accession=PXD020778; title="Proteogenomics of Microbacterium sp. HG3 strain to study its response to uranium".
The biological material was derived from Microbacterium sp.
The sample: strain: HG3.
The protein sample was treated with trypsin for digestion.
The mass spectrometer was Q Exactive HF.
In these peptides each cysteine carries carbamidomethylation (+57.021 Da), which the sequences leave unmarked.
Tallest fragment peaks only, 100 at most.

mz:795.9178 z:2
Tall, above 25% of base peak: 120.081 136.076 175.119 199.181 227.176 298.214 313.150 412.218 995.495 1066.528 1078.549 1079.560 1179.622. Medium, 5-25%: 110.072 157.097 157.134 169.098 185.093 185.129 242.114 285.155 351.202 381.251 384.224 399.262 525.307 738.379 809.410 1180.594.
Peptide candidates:
- PSGAVIAWASSGGVGFK	99%
Modified residues: none | Monoisotopic mass: 1589.8202 Da | Measured neutral mass: 1589.821 Da
Peak assignments:
313.150: b4
120.081: imm. F
1179.622: y12
412.218: b5
995.495: y10
1066.528: y11
809.410: y9
285.155: a4
157.134: int IA-CO
185.093: b2
384.224: a5
185.129: int IA
242.114: b3
738.379: y8
351.202: y3
157.097: a2
525.307: b6